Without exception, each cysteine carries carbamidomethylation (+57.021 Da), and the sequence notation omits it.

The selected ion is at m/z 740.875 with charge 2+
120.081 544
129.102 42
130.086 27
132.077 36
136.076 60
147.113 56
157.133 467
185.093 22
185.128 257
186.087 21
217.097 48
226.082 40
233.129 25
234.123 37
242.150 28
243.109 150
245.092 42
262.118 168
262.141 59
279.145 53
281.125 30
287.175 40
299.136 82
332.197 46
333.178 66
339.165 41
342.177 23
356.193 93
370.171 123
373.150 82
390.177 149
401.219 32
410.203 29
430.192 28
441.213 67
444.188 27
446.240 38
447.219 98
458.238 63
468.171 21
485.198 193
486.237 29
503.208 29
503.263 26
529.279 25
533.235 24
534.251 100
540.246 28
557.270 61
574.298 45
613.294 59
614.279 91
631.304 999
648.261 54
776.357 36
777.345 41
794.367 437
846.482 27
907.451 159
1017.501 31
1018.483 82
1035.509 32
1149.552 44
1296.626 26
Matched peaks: 120.081 [immonium F] | 129.102 [y1-H2O] | 130.086 [y1-NH3] | 136.076 [immonium Y] | 147.113 [y1] | 157.133 [a2] | 185.093 [int PS] | 185.128 [b2] | 186.087 [int NA] | 234.123 [int FN-CO] | 242.150 [int QL] | 243.109 [int NQ] | 262.118 [int FN] | 262.141 [y2] | 281.125 [int PSN-H2O] | 299.136 [int PSN] | 332.197 [b3] | 333.178 [y3] | 356.193 [int NQL] | 370.171 [int PSNA] | 390.177 [int FNQ] | 430.192 [y4-NH3] | 446.240 [b4] | 447.219 [y4] | 485.198 [int PSNAD] | 503.263 [int IFNQ] | 534.251 [y5] | 557.270 [b5-NH3] | 574.298 [b5] | 613.294 [y6-H2O] | 614.279 [y6-NH3] | 631.304 [y6] | 776.357 [y7-H2O] | 777.345 [y7-NH3] | 794.367 [y7] | 907.451 [y8] | 1017.501 [b9-NH3] | 1018.483 [y9-NH3] | 1035.509 [y9] | 1149.552 [y10] | 1296.626 [y11]
Putative peptide: AIFNQLYPSNADK
Conf.: confident, 99%
Mods: none
Formula: C67H101N17O21
Monoisotopic mass: 1479.7358 Da
Intensity explained: 85%
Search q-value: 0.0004
Taxon: Spodoptera frugiperda
Measured neutral mass: 1479.735 Da
Order not fixed by the main ion series: A1-I2

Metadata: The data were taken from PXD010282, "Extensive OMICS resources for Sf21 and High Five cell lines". The study's record names Spodoptera frugiperda and Trichoplusia ni. Sample details: strain: Sf21; material: cells; extract: tryptic peptides, high pH reversed-phase prefractionated; method: MaxQuant Andromeda peak list, HCD FTMS. The digesting enzyme was trypsin. Charge deconvolution was applied to those fragments whose charge was readable.